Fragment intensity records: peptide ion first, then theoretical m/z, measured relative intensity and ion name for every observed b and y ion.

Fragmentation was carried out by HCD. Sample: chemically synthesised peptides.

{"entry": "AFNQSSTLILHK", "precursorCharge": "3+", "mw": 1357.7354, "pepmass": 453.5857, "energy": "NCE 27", "mzs": [898.536, 570.822, 510.340, 397.256, 284.172, 219.113, 811.504, 623.424, 724.472, 147.113, 513.801, 449.771, 644.356, 362.739, 312.216, 461.214, 333.156, 406.255, 255.674, 548.246, 1026.594, 736.326], "intensities": [100, 79, 66, 60, 55, 54, 43, 36, 28, 19, 18, 18, 18, 8, 7, 7, 7, 5, 4, 4, 4, 2], "ion": ["y8", "y10++", "y4", "y3", "y2", "b2", "y7", "y5", "y6", "y1", "y9++", "y8++", "y11++", "y6++", "y5++", "b4", "b3", "y7++", "y4++", "b5", "y9", "b7"]}

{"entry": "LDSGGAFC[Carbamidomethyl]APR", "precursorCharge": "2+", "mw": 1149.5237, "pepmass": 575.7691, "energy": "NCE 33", "mzs": [922.420, 229.118, 650.308, 503.239, 835.388, 778.366, 175.119, 1037.447, 272.172, 721.345, 343.209, 316.150, 325.658, 418.198, 461.714], "intensities": [100, 96, 96, 70, 64, 62, 55, 53, 46, 43, 31, 17, 9, 8, 6], "ion": ["y9", "b2", "y5", "y4", "y8", "y7", "y1", "y10", "y2", "y6", "y3", "b3", "y5++", "y8++", "y9++"]}

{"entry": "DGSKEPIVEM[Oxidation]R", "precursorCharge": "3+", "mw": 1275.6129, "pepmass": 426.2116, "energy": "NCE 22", "mzs": [550.265, 614.278, 451.197, 727.362, 275.636, 307.643, 517.225, 322.154, 552.790, 663.349, 380.705, 364.185, 173.056, 826.430, 388.183, 581.300, 413.719, 509.273, 760.402, 175.119, 226.102, 332.178, 889.445], "intensities": [100, 52, 51, 44, 24, 20, 19, 11, 5, 4, 3, 3, 3, 3, 2, 2, 2, 2, 2, 2, 2, 2, 1], "ion": ["y4", "b6", "y3", "b7", "y4++", "b6++", "b5", "y2", "y9++", "y5", "y6++", "b7++", "b2", "b8", "b4", "y10++", "b8++", "y8++", "y6", "y1", "y3++", "y5++", "y7"]}

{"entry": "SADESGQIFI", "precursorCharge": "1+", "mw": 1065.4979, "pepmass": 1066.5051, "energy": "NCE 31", "mzs": [675.258, 403.146, 788.342, 490.178, 274.103, 547.199, 279.170, 159.076, 392.254, 935.411, 520.313], "intensities": [100, 61, 49, 49, 45, 23, 19, 11, 5, 5, 2], "ion": ["b7", "b4", "b8", "b5", "b3", "b6", "y2", "b2", "y3", "b9", "y4"]}

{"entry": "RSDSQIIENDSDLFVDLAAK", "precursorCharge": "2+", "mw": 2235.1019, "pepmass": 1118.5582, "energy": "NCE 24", "mzs": [402.271, 1360.598, 218.150, 1158.539, 876.519, 917.926, 359.167, 517.298, 289.187, 1078.578, 800.426, 687.342, 974.468, 929.469, 1877.949, 1009.987, 810.879, 1473.682, 1834.845, 1719.818, 1307.648, 860.413, 147.113, 680.802, 616.366, 763.435, 1947.929], "intensities": [100, 77, 67, 58, 54, 52, 46, 46, 46, 44, 43, 42, 35, 34, 33, 33, 30, 30, 29, 25, 25, 23, 22, 20, 18, 18, 15], "ion": ["y4", "b12", "y2", "b10", "y8", "b16++", "b3", "y5", "y3", "y10", "b7", "b6", "b17++", "b8", "y17", "b18++", "b14++", "b13", "b16", "b15", "y12", "b15++", "y1", "b12++", "y6", "y7", "b17"]}

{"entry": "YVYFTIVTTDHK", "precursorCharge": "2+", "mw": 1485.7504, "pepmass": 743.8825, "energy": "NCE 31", "mzs": [263.139, 914.494, 1224.626, 700.362, 1061.563, 284.172, 601.294, 426.202, 813.446, 500.246, 147.113, 612.817, 399.199, 573.271], "intensities": [100, 82, 49, 49, 45, 39, 37, 32, 21, 15, 13, 9, 6, 5], "ion": ["b2", "y8", "y10", "y6", "y9", "y2", "y5", "b3", "y7", "y4", "y1", "y10++", "y3", "b4"]}

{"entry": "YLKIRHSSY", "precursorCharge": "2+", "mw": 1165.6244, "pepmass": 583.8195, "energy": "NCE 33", "mzs": [890.484, 762.389, 502.288, 445.746, 649.305, 1003.568, 493.283, 277.155, 449.767, 182.081, 674.435, 269.113, 493.204, 518.334, 811.494, 406.250, 405.250, 898.526, 356.145, 985.558], "intensities": [100, 62, 50, 50, 29, 18, 17, 10, 10, 10, 8, 8, 8, 7, 6, 5, 3, 2, 2, 2], "ion": ["y7", "y6", "y8++", "y7++", "y5", "y8", "b8++", "b2", "b7++", "y1", "b5", "y2", "y4", "b4", "b6", "b6++", "b3", "b7", "y3", "b8"]}

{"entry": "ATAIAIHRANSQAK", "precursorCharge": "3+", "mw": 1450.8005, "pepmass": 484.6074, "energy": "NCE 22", "mzs": [640.365, 548.305, 604.847, 173.092, 512.786, 690.889, 456.244, 244.129, 357.213, 653.355, 387.714, 428.250, 618.321, 417.751, 147.113, 617.836, 541.334, 453.269, 678.393, 218.150, 547.283, 433.241, 510.291], "intensities": [100, 53, 35, 19, 14, 9, 8, 4, 4, 3, 3, 2, 1, 1, 1, 1, 1, 1, 1, 1, 1, 1, 1], "ion": ["y12++", "y10++", "y11++", "b2", "y9++", "y13++", "y8++", "b3", "b4", "b13++", "y7++", "b5", "y6", "b8++", "y1", "b12++", "b6", "b9++", "b7", "y2", "y5", "y4", "b10++"]}

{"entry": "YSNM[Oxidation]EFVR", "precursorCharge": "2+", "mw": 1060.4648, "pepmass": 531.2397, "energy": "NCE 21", "mzs": [811.377, 406.192, 898.409, 251.103, 449.708, 175.119, 550.298, 697.334, 421.256, 274.187, 512.181, 887.360, 365.146, 641.224, 788.292, 349.171], "intensities": [100, 97, 77, 60, 48, 37, 36, 30, 24, 18, 15, 13, 9, 9, 6, 3], "ion": ["y6", "y6++", "y7", "b2", "y7++", "y1", "y4", "y5", "y3", "y2", "b4", "b7", "b3", "b5", "b6", "y5++"]}

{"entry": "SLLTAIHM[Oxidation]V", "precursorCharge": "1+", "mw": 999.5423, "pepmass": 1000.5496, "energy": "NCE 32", "mzs": [402.181, 736.435, 486.292, 599.376, 883.471, 515.265, 265.122, 314.207, 201.123, 586.302, 687.349, 415.255], "intensities": [100, 52, 44, 20, 18, 16, 16, 11, 11, 10, 10, 9], "ion": ["y3", "b7", "b5", "b6", "b8", "y4", "y2", "b3", "b2", "y5", "y6", "b4"]}